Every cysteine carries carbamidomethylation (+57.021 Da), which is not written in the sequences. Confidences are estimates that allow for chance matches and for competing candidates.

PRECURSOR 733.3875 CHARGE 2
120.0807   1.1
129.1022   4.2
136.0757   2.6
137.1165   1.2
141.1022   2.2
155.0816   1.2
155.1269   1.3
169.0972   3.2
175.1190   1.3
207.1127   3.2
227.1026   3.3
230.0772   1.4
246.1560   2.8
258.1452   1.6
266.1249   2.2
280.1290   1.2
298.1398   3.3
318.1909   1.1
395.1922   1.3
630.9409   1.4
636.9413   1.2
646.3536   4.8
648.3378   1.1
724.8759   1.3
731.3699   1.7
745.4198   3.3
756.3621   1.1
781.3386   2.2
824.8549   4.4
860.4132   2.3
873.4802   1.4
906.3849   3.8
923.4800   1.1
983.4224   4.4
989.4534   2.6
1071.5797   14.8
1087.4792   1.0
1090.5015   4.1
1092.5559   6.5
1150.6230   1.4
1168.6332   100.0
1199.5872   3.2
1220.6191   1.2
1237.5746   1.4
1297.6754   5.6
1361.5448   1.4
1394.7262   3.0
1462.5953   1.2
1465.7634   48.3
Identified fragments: 141.10 (a2) | 169.10 (b2) | 175.12 (y1) | 227.10 (int. PE) | 246.16 (y2) | 258.15 (int. VGT) | 280.13 (b3-H2O) | 298.14 (b3) | 395.19 (b4) | 646.35 (y6) | 724.88 (p-NH3(2+)) | 745.42 (y7) | 860.41 (b9-NH3) | 873.48 (y8) | 1071.58 (y10) | 1150.62 (y11-H2O) | 1168.63 (y11) | 1220.62 (b12) | 1297.68 (y12) | 1394.73 (y13) | 1465.76 (p)
Peptide candidates:
#1 APEPPTQVGTLEAR (99%)
Modified residues: none; Molecular formula: C63H104N18O22; Intensity explained: 77%; Backbone bonds with an ion: 9 of 13; Organism: Homo sapiens; Order not shown by the fragments: P5-T6, G9-E12

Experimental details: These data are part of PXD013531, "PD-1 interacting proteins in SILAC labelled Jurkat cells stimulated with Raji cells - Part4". Species: Homo sapiens. Conditions of this sample: strain: Jurkat T cells with heavy-labelled Raji B cells; material: PD-1-OST affinity-purified complexes from cell lysate; extract: Strep-Tactin affinity purification. The digestion used trypsin. The peptides were measured on Orbitrap Fusion Lumos. Fragments with a clear isotope pattern were recalculated as singly charged ions.